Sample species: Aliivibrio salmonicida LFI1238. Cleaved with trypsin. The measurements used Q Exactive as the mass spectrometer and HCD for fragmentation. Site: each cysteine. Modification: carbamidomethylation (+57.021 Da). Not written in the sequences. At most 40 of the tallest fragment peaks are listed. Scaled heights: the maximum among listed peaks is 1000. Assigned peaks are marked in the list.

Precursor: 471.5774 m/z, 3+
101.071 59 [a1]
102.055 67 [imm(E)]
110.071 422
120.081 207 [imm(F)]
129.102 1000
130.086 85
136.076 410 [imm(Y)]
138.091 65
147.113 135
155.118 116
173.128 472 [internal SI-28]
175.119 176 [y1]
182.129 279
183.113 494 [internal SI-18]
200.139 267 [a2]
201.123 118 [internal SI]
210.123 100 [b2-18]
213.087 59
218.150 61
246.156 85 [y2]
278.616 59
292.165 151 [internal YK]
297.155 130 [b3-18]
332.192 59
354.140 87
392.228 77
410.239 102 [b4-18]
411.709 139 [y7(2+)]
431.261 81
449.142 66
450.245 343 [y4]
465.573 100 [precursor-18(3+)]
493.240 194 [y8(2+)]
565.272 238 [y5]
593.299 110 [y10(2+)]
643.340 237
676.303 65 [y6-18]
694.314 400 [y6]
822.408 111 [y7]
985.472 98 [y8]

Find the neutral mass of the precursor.
Result 1411.710 Da; calc: (m/z − 1.00728) × 3.

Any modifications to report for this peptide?
No, none.

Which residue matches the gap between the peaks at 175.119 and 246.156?
gap=71.037; residue=alanine (A); residue mass=71.037

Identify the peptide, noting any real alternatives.
QVSIYKEDGFAR
Chance of being right: 99%
Alternative assignments: -

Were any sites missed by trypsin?
Yes: after K6 (1 in all).

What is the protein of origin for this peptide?
Ribosomal RNA large subunit methyltransferase J (rlmJ, B6EP80), residues 136 to 147.

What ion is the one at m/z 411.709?
The peak at m/z 411.709 is y7(2+): the last 7 residues (KEDGFAR), charge 2+.